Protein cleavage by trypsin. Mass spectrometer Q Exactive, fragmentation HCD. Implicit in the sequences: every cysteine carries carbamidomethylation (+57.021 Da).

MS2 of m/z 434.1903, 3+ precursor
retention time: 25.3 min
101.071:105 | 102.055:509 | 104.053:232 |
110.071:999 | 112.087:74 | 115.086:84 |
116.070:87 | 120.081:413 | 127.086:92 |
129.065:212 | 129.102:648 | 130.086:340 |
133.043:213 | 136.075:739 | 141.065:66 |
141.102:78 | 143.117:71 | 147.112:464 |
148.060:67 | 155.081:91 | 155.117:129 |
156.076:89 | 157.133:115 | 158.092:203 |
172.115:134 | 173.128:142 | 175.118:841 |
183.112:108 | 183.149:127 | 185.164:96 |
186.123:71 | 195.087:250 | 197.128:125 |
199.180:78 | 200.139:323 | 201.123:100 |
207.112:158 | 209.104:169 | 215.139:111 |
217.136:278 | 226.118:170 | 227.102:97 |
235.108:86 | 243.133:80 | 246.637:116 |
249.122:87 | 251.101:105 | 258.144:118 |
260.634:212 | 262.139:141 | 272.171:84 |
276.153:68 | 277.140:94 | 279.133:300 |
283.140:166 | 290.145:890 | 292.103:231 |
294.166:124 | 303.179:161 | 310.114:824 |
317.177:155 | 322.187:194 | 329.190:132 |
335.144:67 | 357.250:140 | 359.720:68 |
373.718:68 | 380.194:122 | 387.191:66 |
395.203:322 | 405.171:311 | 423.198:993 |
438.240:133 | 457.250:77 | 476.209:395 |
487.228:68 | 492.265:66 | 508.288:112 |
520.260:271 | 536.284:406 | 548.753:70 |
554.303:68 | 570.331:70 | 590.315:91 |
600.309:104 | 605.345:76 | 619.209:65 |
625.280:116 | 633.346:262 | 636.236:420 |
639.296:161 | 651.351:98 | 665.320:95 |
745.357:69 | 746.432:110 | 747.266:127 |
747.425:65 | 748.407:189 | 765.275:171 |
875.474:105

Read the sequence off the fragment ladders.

The 3+ precursor ion, m/z 434.1903, has neutral mass 1299.549 Da.

y ions in order from the C-terminus, measured from water plus a proton (19.018):
y1 175.118: +156.100 = R
y2 290.145: +115.027 = D
y3 405.171: +115.026 = D
y4 476.209: +71.038 = A
y5 636.236: +160.027 = C(+57.02)
y6 765.275: +129.039 = E
What is left from the last y ion to MH+: 535.28 = an open gap

In the b series, reading runs from the N-terminus and begins at a proton (1.007):
b2 195.087: +194.080 = a gap consistent with G + H
b3 310.114: +115.027 = D
b4 423.198: +113.084 = L/I
b5 536.284: +113.086 = L/I
b6 665.320: +129.036 = E

These singly charged ions give only part of the sequence: <194.080>DLLECADDR. Leu and Ile weigh the same, so both are written L.

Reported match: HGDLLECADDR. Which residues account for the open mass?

HG accounts for the 194.080 gap (calc. 194.080).
Total: 1299.551 Da calculated, 1299.549 Da from the precursor.

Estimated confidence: 99%
Fragment annotation: 175.118 y1 +R, 290.145 y2 +D, 405.171 y3 +D, 476.209 y4 +A, 636.236 y5 +C, 765.275 y6 +E, 195.087 b2 +HG, 310.114 b3 +D, 423.198 b4 +L, 536.284 b5 +L, 665.320 b6 +E, 158.092 y1-NH3, 619.209 y5-NH3, 747.266 y6-H2O, 487.228 y8-H2O^2, 292.103 b3-H2O, 395.203 a4, 508.288 a5, 102.055 E immonium, 110.071 H immonium, 112.087 R-NH3 immonium, 133.043 C(cam) immonium